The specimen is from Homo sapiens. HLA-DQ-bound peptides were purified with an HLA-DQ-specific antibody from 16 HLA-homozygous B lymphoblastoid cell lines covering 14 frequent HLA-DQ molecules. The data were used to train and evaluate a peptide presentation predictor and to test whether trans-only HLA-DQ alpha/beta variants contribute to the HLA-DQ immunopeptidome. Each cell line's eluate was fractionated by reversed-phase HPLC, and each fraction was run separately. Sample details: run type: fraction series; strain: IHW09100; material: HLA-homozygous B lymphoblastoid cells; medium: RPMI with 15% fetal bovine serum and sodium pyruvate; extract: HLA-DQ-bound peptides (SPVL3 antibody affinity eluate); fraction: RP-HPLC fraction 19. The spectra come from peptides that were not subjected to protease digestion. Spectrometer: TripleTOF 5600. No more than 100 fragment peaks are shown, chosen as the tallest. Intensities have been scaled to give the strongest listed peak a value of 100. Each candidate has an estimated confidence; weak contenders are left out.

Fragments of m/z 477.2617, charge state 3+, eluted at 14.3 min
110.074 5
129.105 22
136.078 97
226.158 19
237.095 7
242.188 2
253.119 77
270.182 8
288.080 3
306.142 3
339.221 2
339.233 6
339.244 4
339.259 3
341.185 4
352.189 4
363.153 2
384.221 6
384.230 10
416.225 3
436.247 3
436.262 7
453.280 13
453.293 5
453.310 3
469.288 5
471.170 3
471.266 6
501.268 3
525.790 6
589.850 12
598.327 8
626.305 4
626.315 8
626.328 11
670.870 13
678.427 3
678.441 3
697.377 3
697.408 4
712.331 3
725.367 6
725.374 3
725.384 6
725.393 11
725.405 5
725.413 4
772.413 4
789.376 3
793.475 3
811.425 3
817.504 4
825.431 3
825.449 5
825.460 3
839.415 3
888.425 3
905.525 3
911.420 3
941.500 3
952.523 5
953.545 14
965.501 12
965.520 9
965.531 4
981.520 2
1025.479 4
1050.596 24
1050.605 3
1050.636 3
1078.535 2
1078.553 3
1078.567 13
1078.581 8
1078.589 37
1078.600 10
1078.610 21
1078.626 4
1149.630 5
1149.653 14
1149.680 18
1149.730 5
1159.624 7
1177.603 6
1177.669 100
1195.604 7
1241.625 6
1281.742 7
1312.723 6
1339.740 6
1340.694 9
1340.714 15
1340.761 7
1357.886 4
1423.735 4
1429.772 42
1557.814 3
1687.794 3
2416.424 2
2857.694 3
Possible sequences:
  PKLNPKDDGIVYA (high, 98%)
Modified residues: none
Elemental formula: C65H104N16O20
Mass error: +1.4 ppm
Matched intensity: 56%
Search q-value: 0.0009
Protein's organism: Homo sapiens
Order not shown by the fragments: P1-K2, P5-K6, D8-G9
Peak annotations: 1177.669 = b11, 136.078 = Imm-Y, 253.119 = y2, 1429.772 = precursor, 1078.589 = b10, 1050.596 = a10, 226.158 = b2, 1149.680 = a11, 1340.714 = b12, 670.870 = b12^2+, 453.280 = b4, 965.501 = b9, 626.315 = int(PKDDGI), 270.182 = int(GIV), 1159.624 = b11-H2O, 436.262 = b4-NH3, 1312.723 = a12, 471.266 = precursor-H2O^3+, 352.189 = y3, 339.244 = b3, 341.185 = int(PKD), 288.080 = int(DDG), 678.427 = b6, 793.475 = b7, 242.188 = int(KL)